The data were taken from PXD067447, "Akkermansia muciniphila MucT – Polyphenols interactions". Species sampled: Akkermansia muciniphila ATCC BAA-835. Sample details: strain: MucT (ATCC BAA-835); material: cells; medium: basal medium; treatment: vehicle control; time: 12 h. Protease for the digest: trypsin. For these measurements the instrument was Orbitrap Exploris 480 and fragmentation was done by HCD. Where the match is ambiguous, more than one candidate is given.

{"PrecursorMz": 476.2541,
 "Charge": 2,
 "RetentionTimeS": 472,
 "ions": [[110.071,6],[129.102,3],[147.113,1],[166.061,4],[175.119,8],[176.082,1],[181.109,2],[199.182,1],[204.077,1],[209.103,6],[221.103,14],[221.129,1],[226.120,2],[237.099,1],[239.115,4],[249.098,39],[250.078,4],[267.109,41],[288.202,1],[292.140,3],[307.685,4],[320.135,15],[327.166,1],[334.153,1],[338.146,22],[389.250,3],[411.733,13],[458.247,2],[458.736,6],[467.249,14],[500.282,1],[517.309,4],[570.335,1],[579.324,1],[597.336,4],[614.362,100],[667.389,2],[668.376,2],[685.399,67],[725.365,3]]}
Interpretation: EHAPQTIR, 0.99
Bond coverage: 7 of 7
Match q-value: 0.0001
Interpreted peaks: 614.362 (y5), 685.399 (y6), 267.109 (b2), 249.098 (b2-18), 338.146 (b3), 320.135 (b3-18), 467.249 (precursor-18^2), 411.733 (y7^2), 175.119 (y1), 110.071 (imm(H)), 209.103 (internal-HA), 239.115 (a2), 597.336 (y5-17), 307.685 (y5^2), 517.309 (y4), 389.250 (y3), 668.376 (y6-17), 181.109 (internal-HA-28), 226.120 (internal-PQ), 667.389 (y6-18), 327.166 (internal-PQT), 288.202 (y2), 500.282 (y4-17)